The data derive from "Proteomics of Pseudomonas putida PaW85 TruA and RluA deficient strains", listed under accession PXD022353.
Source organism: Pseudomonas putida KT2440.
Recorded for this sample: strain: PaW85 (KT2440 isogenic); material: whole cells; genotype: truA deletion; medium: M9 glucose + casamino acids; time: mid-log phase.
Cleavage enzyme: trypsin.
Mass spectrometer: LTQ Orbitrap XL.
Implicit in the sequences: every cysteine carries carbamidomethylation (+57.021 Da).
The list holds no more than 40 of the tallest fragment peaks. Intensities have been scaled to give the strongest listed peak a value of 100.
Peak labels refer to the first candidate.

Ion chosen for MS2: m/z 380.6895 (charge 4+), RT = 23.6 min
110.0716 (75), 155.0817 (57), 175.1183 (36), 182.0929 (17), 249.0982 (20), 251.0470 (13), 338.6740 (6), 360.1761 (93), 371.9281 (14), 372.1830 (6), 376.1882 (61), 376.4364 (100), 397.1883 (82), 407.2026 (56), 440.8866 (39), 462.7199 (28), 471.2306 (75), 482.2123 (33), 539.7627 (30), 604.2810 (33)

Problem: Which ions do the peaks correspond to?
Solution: prec-NH3⁴⁺ (376.4364), y_8³⁺ (360.1761), y_7²⁺ (471.2306), Imm-H (110.0716), prec-H2O⁴⁺ (376.1882), y_6²⁺ (407.2026), y_10³⁺ (440.8866), y_1 (175.1183), y_9²⁺ (604.2810), y_8²⁺ (539.7627), y_7-NH3²⁺ (462.7199), b_2-H2O (182.0929), y_5²⁺ (338.6740)

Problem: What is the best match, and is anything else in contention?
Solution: QALEHQHSERER, almost certain

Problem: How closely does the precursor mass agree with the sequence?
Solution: Taking 380.6895 as the calculated m/z, the error equals +0.1 ppm.